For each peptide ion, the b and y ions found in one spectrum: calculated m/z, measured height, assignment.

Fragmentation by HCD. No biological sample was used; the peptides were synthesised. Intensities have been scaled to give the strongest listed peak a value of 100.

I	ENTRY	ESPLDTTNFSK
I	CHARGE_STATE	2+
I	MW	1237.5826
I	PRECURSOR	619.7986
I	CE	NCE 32
147.113 | 19 (y1+)
217.082 | 12 (b2+)
234.145 | 23 (y2+)
381.213 | 21 (y3+)
427.219 | 7 (b4+)
495.256 | 17 (y4+)
511.761 | 100 (y9++)
555.277 | 5 (y10++)
596.304 | 36 (y5+)
697.352 | 35 (y6+)
812.378 | 88 (y7+)
925.463 | 34 (y8+)
1022.515 | 23 (y9+)

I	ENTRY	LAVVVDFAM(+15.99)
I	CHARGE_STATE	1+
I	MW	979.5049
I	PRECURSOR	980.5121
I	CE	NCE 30
166.053 | 39 (y1+)
185.128 | 30 (b2+)
237.090 | 47 (y2+)
284.197 | 100 (b3+)
383.265 | 68 (b4+)
384.159 | 17 (y3+)
482.334 | 12 (b5+)
499.186 | 13 (y4+)
597.361 | 21 (b6+)
598.254 | 9 (y5+)

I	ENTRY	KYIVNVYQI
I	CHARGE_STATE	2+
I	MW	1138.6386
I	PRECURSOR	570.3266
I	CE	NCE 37
132.102 | 53 (y1+)
260.160 | 21 (y2+)
292.166 | 12 (b2+)
309.684 | 2 (b5++)
405.250 | 38 (b3+)
423.224 | 4 (y3+)
504.318 | 44 (b4+)
618.361 | 62 (b5+)
717.429 | 100 (b6+)
880.493 | 13 (b7+)
1008.551 | 2 (b8+)

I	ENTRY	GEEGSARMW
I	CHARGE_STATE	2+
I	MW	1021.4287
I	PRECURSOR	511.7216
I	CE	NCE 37
187.071 | 56 (b2+)
205.097 | 25 (y1+)
336.138 | 9 (y2+)
344.156 | 3 (b7++)
492.239 | 17 (y3+)
563.276 | 29 (y4+)
650.308 | 34 (y5+)
687.306 | 10 (b7+)
707.329 | 100 (y6+)
818.346 | 22 (b8+)
836.372 | 68 (y7+)

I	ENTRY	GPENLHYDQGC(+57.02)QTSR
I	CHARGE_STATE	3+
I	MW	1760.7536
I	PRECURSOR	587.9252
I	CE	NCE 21
155.081 | 33 (b2+)
354.658 | 17 (y6++)
363.199 | 33 (y3+)
418.688 | 17 (y7++)
463.704 | 33 (b8++)
491.257 | 50 (y4+)
527.733 | 33 (b9++)
626.262 | 33 (y10++)
636.259 | 17 (b11++)
651.288 | 33 (y5+)
682.804 | 17 (y11++)
708.309 | 50 (y6+)
739.826 | 67 (y12++)
804.347 | 100 (y13++)

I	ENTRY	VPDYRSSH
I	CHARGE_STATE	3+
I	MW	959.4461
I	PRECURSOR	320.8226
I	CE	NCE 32
156.077 | 100 (y1+)
197.128 | 1 (b2+)
243.109 | 12 (y2+)
325.156 | 70 (y5++)
330.141 | 16 (y3+)
382.670 | 27 (y6++)
431.196 | 15 (y7++)
486.242 | 8 (y4+)
649.305 | 56 (y5+)
764.332 | 66 (y6+)